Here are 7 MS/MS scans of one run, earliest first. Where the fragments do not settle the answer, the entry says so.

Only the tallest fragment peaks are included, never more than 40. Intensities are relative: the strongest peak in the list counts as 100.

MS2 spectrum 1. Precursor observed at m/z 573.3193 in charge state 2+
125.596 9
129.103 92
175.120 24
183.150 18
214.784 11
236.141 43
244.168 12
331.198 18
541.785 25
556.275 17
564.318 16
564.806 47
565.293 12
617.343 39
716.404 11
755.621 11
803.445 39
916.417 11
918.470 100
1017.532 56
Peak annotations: none
Candidates, best first: not identified
Precursor neutral mass: 1144.624 Da

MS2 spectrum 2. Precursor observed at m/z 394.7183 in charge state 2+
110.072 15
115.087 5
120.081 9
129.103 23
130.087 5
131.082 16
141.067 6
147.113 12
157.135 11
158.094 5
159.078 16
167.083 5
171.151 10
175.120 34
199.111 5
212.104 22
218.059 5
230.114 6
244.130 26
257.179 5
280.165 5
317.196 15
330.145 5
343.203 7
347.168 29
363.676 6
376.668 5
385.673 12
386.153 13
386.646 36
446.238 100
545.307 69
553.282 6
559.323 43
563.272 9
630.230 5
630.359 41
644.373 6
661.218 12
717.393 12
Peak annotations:
  446.238 y4
  559.323 y5
  630.359 y6
  175.120 y1
  212.104 b3-H2O
  159.078 b2
  131.082 a2
  317.196 y3
  717.393 y7
  343.203 b4
  141.067 b2-H2O
  230.114 b3
  280.165 y5++
  158.094 y1-NH3
Candidates, best first: {"ASALEAAR": "95%"}
Monoisotopic mass: 787.4188 Da
Precursor neutral mass: 787.422 Da

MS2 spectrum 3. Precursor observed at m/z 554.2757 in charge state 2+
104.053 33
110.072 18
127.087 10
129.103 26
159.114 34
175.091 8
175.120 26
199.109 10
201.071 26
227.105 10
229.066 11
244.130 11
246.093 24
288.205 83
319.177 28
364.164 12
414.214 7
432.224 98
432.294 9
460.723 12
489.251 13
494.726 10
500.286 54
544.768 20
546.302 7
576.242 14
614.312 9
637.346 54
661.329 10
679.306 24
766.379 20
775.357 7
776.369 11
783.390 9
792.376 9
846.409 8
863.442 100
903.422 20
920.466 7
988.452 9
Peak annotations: none
Candidates, best first: no reliable match
Precursor neutral mass: 1106.537 Da

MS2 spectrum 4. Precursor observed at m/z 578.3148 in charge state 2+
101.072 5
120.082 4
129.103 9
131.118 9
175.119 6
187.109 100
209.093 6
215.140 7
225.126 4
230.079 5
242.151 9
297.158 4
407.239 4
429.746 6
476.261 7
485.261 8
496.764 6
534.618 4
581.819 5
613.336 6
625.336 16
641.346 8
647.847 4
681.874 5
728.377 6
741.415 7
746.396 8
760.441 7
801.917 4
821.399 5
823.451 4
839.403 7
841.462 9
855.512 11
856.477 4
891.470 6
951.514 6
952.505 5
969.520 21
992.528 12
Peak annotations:
  187.109 y2
  969.520 b8
  242.151 internal IQ
  841.462 b7
  641.346 b5
  485.261 b8++
  476.261 b4-H2O
  728.377 b6
  951.514 b8-H2O
  101.072 Imm-Q
  823.451 b7-H2O
  120.082 Imm-F
  297.158 y3-H2O
Candidates, best first: {"LDKHFSIQPA": "80%"}
Precursor neutral mass: 1154.615 Da

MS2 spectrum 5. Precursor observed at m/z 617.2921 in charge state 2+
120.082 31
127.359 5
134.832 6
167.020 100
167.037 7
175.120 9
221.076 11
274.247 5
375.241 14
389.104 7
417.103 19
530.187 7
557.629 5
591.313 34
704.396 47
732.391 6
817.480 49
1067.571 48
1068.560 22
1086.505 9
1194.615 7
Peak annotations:
  704.396 y5
  591.313 y4
  175.120 y1
  530.187 b4
Candidates, best first: {"NHM[Oxidation]MLREMR": "15%", "NHMM[Oxidation]LREMR": "10%"}
The fragments leave the site open.
Precursor neutral mass: 1232.570 Da

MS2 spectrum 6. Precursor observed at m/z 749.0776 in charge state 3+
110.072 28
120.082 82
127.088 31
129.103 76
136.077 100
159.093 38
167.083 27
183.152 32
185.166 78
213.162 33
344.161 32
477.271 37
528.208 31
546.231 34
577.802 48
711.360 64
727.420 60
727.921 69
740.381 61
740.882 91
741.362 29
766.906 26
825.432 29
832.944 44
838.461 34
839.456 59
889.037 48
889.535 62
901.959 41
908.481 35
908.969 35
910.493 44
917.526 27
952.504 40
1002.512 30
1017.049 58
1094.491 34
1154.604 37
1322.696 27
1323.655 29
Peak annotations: none
Candidates, best first: unassigned
Precursor neutral mass: 2244.211 Da

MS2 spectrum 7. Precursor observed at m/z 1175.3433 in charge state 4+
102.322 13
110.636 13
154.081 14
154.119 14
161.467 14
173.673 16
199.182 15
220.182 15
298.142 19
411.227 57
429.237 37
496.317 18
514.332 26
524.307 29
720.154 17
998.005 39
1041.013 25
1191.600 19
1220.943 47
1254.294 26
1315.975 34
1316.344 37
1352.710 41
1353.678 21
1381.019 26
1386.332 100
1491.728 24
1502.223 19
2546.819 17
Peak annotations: none
Candidates, best first: unassigned
Precursor neutral mass: 4697.344 Da

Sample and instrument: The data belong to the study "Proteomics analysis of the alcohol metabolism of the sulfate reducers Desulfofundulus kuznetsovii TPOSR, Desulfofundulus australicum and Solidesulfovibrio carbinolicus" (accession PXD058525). Conditions of this sample: material: cells; genotype: wild type; treatment: electron donor: ethanol; dose: 20 mM; medium: sulfate basal medium with cobalt and vitamin B12; time: mid-exponential phase. Protease: trypsin. Instrument and fragmentation method: Orbitrap Exploris 480, HCD.